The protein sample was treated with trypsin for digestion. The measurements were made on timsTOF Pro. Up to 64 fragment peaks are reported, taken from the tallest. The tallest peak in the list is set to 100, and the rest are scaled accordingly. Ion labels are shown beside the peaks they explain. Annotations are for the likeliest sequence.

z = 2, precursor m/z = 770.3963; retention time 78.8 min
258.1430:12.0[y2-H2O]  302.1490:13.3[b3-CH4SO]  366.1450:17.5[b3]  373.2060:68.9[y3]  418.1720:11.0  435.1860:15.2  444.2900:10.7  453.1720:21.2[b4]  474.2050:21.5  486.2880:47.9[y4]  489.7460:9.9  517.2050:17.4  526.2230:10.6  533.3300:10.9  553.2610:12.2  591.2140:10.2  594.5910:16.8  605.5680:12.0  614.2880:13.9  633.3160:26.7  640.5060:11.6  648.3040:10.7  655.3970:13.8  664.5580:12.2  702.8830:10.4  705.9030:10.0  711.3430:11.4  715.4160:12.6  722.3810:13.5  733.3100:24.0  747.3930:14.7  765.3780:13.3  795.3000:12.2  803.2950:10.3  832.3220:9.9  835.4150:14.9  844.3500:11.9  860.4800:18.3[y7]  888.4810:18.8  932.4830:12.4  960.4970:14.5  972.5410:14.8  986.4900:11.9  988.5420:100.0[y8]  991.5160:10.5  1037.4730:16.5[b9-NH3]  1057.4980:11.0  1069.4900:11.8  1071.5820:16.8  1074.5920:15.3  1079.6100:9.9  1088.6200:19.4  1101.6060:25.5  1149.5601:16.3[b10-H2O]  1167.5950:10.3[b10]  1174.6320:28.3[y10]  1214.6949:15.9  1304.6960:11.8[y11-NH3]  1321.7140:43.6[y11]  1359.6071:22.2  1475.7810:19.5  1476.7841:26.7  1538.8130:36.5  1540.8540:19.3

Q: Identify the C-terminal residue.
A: Lysine, i.e. K.

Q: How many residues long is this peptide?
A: 13 amino acid residues.

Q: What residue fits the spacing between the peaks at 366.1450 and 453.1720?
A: Peak-to-peak difference 87.0270; matches serine (S), residue mass 87.0320.

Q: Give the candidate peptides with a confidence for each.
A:
#1 AM[Oxidation]FSVQNFLLPEK [99%]

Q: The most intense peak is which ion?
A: The identity of the m/z 988.5420 peak is y8: the last 8 residues (QNFLLPEK), charge 1+.